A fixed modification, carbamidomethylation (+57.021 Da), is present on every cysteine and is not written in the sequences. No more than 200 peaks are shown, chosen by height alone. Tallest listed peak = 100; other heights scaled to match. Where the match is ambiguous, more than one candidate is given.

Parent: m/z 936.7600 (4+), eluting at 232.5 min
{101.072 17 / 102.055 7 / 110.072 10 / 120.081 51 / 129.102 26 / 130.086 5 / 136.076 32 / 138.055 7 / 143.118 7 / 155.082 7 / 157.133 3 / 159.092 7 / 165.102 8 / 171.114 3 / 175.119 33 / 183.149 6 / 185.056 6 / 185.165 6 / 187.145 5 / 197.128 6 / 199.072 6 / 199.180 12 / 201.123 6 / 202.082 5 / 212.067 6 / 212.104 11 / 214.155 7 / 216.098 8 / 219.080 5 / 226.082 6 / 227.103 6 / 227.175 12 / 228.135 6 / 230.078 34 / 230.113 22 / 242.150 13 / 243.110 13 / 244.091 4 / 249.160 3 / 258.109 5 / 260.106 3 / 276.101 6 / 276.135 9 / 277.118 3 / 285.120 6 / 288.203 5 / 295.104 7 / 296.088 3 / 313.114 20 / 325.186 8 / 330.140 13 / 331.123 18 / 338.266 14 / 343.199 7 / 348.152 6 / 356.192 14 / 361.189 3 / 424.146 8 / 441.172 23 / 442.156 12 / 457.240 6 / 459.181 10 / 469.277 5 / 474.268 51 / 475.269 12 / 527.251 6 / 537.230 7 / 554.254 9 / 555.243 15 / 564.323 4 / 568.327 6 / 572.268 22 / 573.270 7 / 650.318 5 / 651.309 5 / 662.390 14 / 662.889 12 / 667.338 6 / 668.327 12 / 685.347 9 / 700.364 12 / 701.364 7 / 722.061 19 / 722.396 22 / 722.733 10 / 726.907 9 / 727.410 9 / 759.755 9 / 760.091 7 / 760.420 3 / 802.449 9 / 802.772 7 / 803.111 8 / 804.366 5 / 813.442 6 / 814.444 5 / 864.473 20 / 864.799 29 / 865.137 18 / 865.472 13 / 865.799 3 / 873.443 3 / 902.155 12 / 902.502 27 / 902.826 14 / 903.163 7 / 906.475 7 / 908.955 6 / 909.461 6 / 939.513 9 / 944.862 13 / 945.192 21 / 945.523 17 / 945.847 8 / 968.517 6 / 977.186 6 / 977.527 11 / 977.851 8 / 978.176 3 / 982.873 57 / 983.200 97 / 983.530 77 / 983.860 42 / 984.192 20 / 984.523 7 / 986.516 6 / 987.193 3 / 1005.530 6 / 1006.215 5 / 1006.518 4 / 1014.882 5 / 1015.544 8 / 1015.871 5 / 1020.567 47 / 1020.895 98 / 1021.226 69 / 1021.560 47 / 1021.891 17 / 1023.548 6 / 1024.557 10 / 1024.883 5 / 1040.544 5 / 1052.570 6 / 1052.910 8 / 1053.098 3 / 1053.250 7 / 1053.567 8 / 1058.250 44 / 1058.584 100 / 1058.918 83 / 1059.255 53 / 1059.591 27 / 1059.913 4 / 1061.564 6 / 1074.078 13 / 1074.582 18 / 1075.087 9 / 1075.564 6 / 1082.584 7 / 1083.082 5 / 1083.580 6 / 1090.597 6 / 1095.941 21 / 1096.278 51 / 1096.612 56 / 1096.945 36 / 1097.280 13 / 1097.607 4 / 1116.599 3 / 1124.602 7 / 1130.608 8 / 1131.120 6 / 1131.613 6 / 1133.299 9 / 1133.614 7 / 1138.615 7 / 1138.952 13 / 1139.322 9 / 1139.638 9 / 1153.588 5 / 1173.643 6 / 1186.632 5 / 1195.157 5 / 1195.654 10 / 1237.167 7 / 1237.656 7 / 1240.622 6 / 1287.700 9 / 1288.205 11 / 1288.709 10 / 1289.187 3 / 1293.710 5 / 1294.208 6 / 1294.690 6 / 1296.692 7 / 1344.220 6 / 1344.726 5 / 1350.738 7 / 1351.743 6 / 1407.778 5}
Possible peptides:
  DNTQLLINQLWQLPTERVEEAIVARLPEPTTR (prob. 0.99)
Molecular formula: C165H271N47O52 | Precursor mass error: +2.7 ppm | Intensity explained: 69% | Backbone bonds with an ion: 19 of 31 | Measured neutral mass: 3743.011 Da | Residues whose order the peaks leave open: D1-N2, P14-E19, A21-I22, V23-R25, P27-E28, P29-T31
Matched peaks: 175.12 is y1+ +R; 474.27 is y4+ +PTT; 700.36 is y6+ +PE; 813.44 is y7+ +L; 1139.64 is y10+ +VAR; 662.39 is y12++ +AI; 726.91 is y13++ +E; 1082.58 is y19++; 722.06 is y19+++; 759.76 is y20+++ +L; 802.45 is y21+++ +Q; 864.47 is y22+++ +W; 902.16 is y23+++ +L; 944.86 is y24+++ +Q; 982.87 is y25+++ +N; 1020.57 is y26+++ +I; 1058.25 is y27+++ +L; 1095.94 is y28+++ +L; 1138.62 is y29+++ +Q; 230.08 is b2+ +DN; 331.12 is b3+ +T; 459.18 is b4+ +Q; 572.27 is b5+ +L; 685.35 is b6+ +L; 1040.54 is b9+ +INQ; 1015.54 is b26+++; 457.24 is y4-NH3+; 1023.55 is y9-NH3+; 1074.08 is y19-NH3++; 1130.61 is y20-NH3++; 1287.70 is y22-NH3++; 1407.78 is y24-H2O++; 212.07 is b2-H2O+; 313.11 is b3-H2O+; 441.17 is b4-H2O+; 442.16 is b4-NH3+; 554.25 is b5-H2O+; 555.24 is b5-NH3+; 667.34 is b6-H2O+; 668.33 is b6-NH3+; 1294.69 is b22-NH3++; 1344.22 is b23-NH3++; 202.08 is a2+; 143.12 is VA-CO internal; 171.11 is VA internal; 199.18 is LL-CO internal; 212.10 is TQ-H2O internal; 214.16 is QL-CO internal; 216.10 is NT internal; 227.10 is PE internal; 227.18 is LL internal; 228.14 is IN internal; 230.11 is TQ internal; 242.15 is QL internal; 243.11 is NQ internal; 325.19 is TQL-H2O internal; 343.20 is TQL internal; 356.19 is INQ internal; 469.28 is LINQ internal; 101.07 is Imm-Q; 102.06 is Imm-E; 159.09 is Imm-W; 475.27 is y4+ iso1; 573.27 is b5+ iso1; 662.89 is y12++ iso1; 701.36 is y6+ iso1; 722.40 is y19+++ iso1; 722.73 is y19+++ iso2; 727.41 is y13++ iso1; 760.09 is y20+++ iso1; 760.42 is y20+++ iso2; 814.44 is y7+ iso1; 945.19 is y24+++ iso1; 945.52 is y24+++ iso2; 983.20 is y25+++ iso1; 983.53 is y25+++ iso2; 983.86 is y25+++ iso3; 1015.87 is b26+++ iso1; 1020.90 is y26+++ iso1; 1021.23 is y26+++ iso2; 1021.56 is y26+++ iso3; 1058.58 is y27+++ iso1; 1058.92 is y27+++ iso2; 1059.26 is y27+++ iso3; 1074.58 is y19-NH3++ iso1; 1075.09 is y19-NH3++ iso2; 1083.08 is y19++ iso1; 1083.58 is y19++ iso2; 1096.28 is y28+++ iso1; 1096.61 is y28+++ iso2; 1096.95 is y28+++ iso3; 1138.95 is y29+++ iso1; 1288.21 is y22-NH3++ iso1; 1288.71 is y22-NH3++ iso2; 1344.73 is b23-NH3++ iso1

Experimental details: Source species: Homo sapiens. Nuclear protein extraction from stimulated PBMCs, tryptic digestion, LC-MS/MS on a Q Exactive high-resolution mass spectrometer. Experimental condition: material: peripheral blood mononuclear cells; treatment: inflammatory stimulation; extract: nuclear proteins; method: Q Exactive LC-MS/MS. Proteins were digested with trypsin. Ions fragmented via HCD.